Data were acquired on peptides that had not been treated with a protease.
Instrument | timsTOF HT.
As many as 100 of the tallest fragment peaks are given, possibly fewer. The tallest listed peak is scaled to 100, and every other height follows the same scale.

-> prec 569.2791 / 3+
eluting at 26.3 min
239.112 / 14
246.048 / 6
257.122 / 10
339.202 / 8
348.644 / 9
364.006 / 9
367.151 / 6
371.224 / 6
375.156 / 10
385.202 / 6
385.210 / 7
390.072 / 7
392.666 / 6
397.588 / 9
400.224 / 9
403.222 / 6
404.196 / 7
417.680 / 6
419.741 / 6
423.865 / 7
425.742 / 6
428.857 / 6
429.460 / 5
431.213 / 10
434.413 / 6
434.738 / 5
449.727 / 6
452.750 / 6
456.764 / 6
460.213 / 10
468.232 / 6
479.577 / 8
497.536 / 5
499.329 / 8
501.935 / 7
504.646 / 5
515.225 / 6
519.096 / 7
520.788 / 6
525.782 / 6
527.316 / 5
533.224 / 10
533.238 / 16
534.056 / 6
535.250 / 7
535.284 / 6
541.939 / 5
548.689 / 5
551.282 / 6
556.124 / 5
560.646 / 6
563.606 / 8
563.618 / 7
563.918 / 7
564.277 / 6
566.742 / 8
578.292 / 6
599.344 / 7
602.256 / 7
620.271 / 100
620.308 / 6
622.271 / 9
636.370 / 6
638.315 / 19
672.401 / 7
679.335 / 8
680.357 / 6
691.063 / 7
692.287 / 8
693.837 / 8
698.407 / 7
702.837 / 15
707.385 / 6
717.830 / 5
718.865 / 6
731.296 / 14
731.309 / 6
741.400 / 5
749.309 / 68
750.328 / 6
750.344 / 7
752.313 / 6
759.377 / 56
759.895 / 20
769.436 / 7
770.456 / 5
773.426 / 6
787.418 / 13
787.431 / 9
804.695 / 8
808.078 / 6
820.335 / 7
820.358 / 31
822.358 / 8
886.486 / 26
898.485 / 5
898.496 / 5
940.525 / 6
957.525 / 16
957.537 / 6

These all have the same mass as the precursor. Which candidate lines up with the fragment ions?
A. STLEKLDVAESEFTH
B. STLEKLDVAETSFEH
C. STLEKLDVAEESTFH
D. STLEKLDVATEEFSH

A: STLEKLDVAESEFTH. Series b and y, matched ions: 16 for A, 13 for B, 14 for C and 12 for D.

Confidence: secure, 99%
Interpreted peaks: y2 +TH 257.122 | y3 +F 404.196 | y4 +E 533.238 | y5 +S 620.271 | y6 +E 749.309 | y6 2+ 375.156 | y7 +A 820.358 | y8 2+ +V 460.213 | y11 2+ +KLD 638.315 | y12 2+ +E 702.837 | y13 2+ +L 759.377 | b4 431.213 | b6 +KL 672.401 | b7 +D 787.418 | b8 +V 886.486 | b9 +A 957.525 | y2-H2O 239.112 | y4-H2O 515.225 | y5-H2O 602.256 | y6-H2O 731.296 | y12-H2O 2+ 693.837 | b7-H2O 2+ 385.210 | b8-H2O 2+ 434.738 | b11-H2O 2+ 578.292 | a4 403.222 | parent-NH3 3+ 563.606